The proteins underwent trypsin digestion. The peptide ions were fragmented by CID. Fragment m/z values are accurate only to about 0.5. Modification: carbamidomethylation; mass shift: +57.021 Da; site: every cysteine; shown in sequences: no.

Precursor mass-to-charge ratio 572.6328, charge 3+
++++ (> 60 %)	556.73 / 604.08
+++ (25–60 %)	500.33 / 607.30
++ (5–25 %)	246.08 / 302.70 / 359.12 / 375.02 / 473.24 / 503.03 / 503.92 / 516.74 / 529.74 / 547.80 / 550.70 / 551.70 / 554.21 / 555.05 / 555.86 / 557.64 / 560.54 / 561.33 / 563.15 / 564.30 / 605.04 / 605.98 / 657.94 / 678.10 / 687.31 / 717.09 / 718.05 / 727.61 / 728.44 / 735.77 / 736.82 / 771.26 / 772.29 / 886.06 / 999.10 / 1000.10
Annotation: 556.73 [b10++] | 604.08 [y5] | 607.30 [b11++] | 500.33 [b9++] | 771.26 [b7 or b14++] | 605.04 [y5 isotope] | 503.03 [y4] | 375.02 [y3] | 736.82 [y13++] | 717.09 [y6] | 999.10 [b9] | 473.24 [y8++] | 735.77 [b13++] | 547.80 [b10-H2O++] | 246.08 [y2] | 1000.10 [b9 isotope] | 302.70 [y5++] | 657.94 [b6] | 718.05 [y6 isotope] | 359.12 [y6++] | 886.06 [b8] | 503.92 [y4 isotope] | 687.31 [y12++] | 529.74 [y9++]
Assignment: DQVESVIDLITQEAR, secure, 99%
PTMs: none; Elemental formula: C72H122N20O28; Precursor mass error: +1.6 ppm; Cleavages seen: 10 of 14; Observed mass: 1714.877 Da; Residues whose order the peaks leave open: D1-Q2, E4-V6, A14-R15